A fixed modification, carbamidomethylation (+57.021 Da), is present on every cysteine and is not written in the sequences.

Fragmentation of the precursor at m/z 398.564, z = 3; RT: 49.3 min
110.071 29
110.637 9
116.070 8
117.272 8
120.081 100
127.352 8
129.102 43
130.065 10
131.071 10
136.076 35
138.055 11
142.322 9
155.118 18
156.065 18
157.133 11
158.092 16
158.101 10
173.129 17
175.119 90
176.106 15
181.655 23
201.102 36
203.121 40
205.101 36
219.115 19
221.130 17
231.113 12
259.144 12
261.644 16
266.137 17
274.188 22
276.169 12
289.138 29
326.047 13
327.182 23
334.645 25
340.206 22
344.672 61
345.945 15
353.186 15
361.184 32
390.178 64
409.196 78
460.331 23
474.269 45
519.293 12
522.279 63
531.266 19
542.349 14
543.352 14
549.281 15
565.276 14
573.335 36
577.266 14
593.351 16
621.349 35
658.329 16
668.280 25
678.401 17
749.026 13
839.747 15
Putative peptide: RHDLVVLGER - 0.99
PTMs: none; Backbone bonds with an ion: 7 of 9; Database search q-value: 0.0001
Fragment ions:
110.071 29 imm H
110.637 9 none
116.070 8 none
117.272 8 none
120.081 100 none
127.352 8 none
129.102 43 none
130.065 10 none
131.071 10 none
136.076 35 none
138.055 11 none
142.322 9 none
155.118 18 none
156.065 18 none
157.133 11 none
158.092 16 y1-NH3
158.101 10 none
173.129 17 none
175.119 90 y1
176.106 15 none
181.655 23 none
201.102 36 none
203.121 40 none
205.101 36 b3^2
219.115 19 none
221.130 17 none
231.113 12 none
259.144 12 none
261.644 16 b4^2
266.137 17 none
274.188 22 none
276.169 12 none
289.138 29 none
326.047 13 none
327.182 23 none
334.645 25 none
340.206 22 none
344.672 61 none
345.945 15 none
353.186 15 none
361.184 32 y3
390.178 64 none
409.196 78 b3
460.331 23 none
474.269 45 y4
519.293 12 y9^2
522.279 63 b4
531.266 19 none
542.349 14 none
543.352 14 none
549.281 15 none
565.276 14 none
573.335 36 y5
577.266 14 none
593.351 16 a5
621.349 35 b5
658.329 16 none
668.280 25 none
678.401 17 none
749.026 13 none
839.747 15 none

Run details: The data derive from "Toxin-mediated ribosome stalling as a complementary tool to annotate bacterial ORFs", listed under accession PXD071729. The sample was taken from Mycobacterium tuberculosis H37Rv. Protease used: trypsin. Acquisition was done on Orbitrap Eclipse.